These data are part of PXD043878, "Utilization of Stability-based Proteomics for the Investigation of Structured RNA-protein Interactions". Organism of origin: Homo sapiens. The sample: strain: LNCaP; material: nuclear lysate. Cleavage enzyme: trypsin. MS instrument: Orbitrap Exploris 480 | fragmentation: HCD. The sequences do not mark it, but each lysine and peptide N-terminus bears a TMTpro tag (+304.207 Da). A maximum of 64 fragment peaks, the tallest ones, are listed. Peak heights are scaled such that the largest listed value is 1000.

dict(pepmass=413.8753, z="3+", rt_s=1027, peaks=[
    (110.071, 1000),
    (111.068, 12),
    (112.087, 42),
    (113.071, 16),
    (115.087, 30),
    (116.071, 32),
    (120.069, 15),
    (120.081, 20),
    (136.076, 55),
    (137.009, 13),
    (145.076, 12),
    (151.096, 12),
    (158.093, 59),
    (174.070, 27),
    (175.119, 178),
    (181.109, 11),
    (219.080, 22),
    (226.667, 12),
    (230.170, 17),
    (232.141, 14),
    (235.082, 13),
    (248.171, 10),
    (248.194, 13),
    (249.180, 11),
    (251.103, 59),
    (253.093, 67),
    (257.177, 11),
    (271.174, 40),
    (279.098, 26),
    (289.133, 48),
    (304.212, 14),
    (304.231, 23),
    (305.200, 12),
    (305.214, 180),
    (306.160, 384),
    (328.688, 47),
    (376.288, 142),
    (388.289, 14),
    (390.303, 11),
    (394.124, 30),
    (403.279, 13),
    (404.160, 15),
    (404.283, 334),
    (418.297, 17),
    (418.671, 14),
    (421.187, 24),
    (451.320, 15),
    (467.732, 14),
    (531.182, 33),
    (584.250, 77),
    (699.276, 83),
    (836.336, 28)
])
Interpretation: VHDYDMR
Confidence: 99%
Calculated mass: 1238.6038 Da; Matched intensity: 87%; Source protein: YTH domain-containing protein 1 (YTHDC1, Q96MU7); Location: 653-659; Organism: Homo sapiens; Residues the ladder does not order: none
Peak annotations:
110.071 → Imm-H
112.087 → Imm-R-NH3
136.076 → Imm-Y
158.093 → y1-NH3
175.119 → y1
251.103 → int(DY-CO)
253.093 → int(HD)
271.174 → b2²⁺
279.098 → int(DY)
289.133 → y2-NH3
305.214 → tag ion
306.160 → y2
328.688 → b3²⁺
376.288 → a1
394.124 → int(DYD)
404.160 → y3-NH3
404.283 → b1
418.671 → y6²⁺
421.187 → y3
467.732 → b5²⁺
531.182 → int(HDYD)
584.250 → y4
699.276 → y5
836.336 → y6